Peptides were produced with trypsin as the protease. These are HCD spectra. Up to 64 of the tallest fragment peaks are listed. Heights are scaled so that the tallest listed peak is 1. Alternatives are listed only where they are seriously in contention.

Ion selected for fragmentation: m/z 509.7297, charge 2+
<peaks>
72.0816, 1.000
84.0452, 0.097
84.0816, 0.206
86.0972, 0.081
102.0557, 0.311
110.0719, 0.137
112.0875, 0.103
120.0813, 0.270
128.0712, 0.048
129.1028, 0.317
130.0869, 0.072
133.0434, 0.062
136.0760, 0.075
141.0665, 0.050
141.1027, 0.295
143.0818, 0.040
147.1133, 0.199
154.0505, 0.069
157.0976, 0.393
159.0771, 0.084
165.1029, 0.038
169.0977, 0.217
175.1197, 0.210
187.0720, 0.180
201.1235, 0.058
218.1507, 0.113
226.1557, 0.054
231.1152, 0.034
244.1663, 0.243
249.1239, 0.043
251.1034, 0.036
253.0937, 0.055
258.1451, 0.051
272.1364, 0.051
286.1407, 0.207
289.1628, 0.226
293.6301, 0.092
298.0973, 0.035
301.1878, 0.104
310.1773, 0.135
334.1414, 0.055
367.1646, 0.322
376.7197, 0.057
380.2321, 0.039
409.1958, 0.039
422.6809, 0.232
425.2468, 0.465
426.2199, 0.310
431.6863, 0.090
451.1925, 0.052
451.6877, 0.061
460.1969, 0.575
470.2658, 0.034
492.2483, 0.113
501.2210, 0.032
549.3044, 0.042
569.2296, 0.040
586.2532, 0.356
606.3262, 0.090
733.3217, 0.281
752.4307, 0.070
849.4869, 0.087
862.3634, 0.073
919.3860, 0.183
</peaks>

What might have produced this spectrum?
VGEFC[Carbamidomethyl]HNR, probability 0.99

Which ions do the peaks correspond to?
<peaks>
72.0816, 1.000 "Imm-V"
84.0452, 0.097 "Imm-E-H2O"
84.0816, 0.206 "?"
86.0972, 0.081 "?"
102.0557, 0.311 "Imm-E"
110.0719, 0.137 "Imm-H"
112.0875, 0.103 "Imm-R-NH3"
120.0813, 0.270 "Imm-F"
128.0712, 0.048 "?"
129.1028, 0.317 "a2"
130.0869, 0.072 "?"
133.0434, 0.062 "Imm-C(cam)"
136.0760, 0.075 "?"
141.0665, 0.050 "?"
141.1027, 0.295 "?"
143.0818, 0.040 "?"
147.1133, 0.199 "?"
154.0505, 0.069 "?"
157.0976, 0.393 "b2"
159.0771, 0.084 "GE-CO internal"
165.1029, 0.038 "?"
169.0977, 0.217 "?"
175.1197, 0.210 "y1"
187.0720, 0.180 "GE internal"
201.1235, 0.058 "?"
218.1507, 0.113 "?"
226.1557, 0.054 "?"
231.1152, 0.034 "?"
244.1663, 0.243 "?"
249.1239, 0.043 "?"
251.1034, 0.036 "?"
253.0937, 0.055 "?"
258.1451, 0.051 "a3"
272.1364, 0.051 "y2-NH3"
286.1407, 0.207 "b3"
289.1628, 0.226 "y2"
293.6301, 0.092 "y4²⁺"
298.0973, 0.035 "C[Carbamidomethyl]H internal"
301.1878, 0.104 "?"
310.1773, 0.135 "?"
334.1414, 0.055 "GEF internal"
367.1646, 0.322 "y5²⁺"
376.7197, 0.057 "?"
380.2321, 0.039 "?"
409.1958, 0.039 "y3-NH3"
422.6809, 0.232 "?"
425.2468, 0.465 "?"
426.2199, 0.310 "y3"
431.6863, 0.090 "y6²⁺"
451.1925, 0.052 "y7-H2O²⁺"
451.6877, 0.061 "y7-NH3²⁺"
460.1969, 0.575 "y7²⁺"
470.2658, 0.034 "?"
492.2483, 0.113 "?"
501.2210, 0.032 "precursor-NH3²⁺"
549.3044, 0.042 "?"
569.2296, 0.040 "y4-NH3"
586.2532, 0.356 "y4"
606.3262, 0.090 "?"
733.3217, 0.281 "y5"
752.4307, 0.070 "?"
849.4869, 0.087 "?"
862.3634, 0.073 "y6"
919.3860, 0.183 "y7"
</peaks>

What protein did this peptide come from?
Ubiquitin-like modifier-activating enzyme 1 (UBA1, P22314), residues 175 to 182.